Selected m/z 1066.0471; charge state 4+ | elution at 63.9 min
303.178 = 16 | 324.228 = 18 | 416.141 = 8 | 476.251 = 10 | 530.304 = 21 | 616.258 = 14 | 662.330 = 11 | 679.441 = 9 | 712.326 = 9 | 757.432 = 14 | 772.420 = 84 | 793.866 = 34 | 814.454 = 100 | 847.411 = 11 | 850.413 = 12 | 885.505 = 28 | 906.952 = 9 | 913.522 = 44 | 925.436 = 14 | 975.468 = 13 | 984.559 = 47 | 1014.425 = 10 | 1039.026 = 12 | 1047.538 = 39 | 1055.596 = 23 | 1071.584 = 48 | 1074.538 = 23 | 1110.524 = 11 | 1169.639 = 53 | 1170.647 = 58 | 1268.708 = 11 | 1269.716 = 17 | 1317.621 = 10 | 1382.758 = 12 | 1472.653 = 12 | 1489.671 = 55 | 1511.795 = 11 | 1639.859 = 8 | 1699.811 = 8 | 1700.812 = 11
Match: IYAQWGQQVNEGDPILLLEPTQQQENVNAAVGNLNIQR - firm
PTMs: none | Formula: C186H294N54O61 | Matched intensity: 72% | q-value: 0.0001 | Protein: Sll0180 protein (sll0180, Q55776) | Position in protein: 78-115 | Protein's organism: Synechocystis sp. | Observed mass: 4260.159 Da
Annotation: y2 at 303.178, y4 at 530.304, y6 at 757.432, y7 at 814.454, y8 at 913.522, y9 at 984.559, y10 at 1055.596, y11 at 1169.639, y12 at 1268.708, y13 at 1382.758, y14 at 1511.795, y15 at 1639.859, y19++ at 1047.538, b4 at 476.251, b5 at 662.330, b7 at 847.411, b8 at 975.468, b9 at 1074.538, b11 at 1317.621, b13 at 1489.671, b15 at 1699.811, y19-NH3++ at 1039.026, b13-NH3 at 1472.653, int. PIL at 324.228, int. NEGD at 416.141, int. PILLLE at 679.441, int. PTQQQE at 712.326, y11 isotope at 1170.647, y12 isotope at 1269.716, b15 isotope at 1700.812

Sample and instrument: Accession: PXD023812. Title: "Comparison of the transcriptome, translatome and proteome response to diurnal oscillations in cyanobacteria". The origin of the sample is Synechocystis sp. PCC 6803 substr. GT-I. Experimental condition: strain: PCC 6803 substrain GT-I; material: cells; medium: BG-11; setting: turbidostat photobioreactor, artificial day-night light regime, 7% CO2. Proteins were cut into peptides with trypsin. Fragmentation by HCD; spectra measured on Q Exactive HF.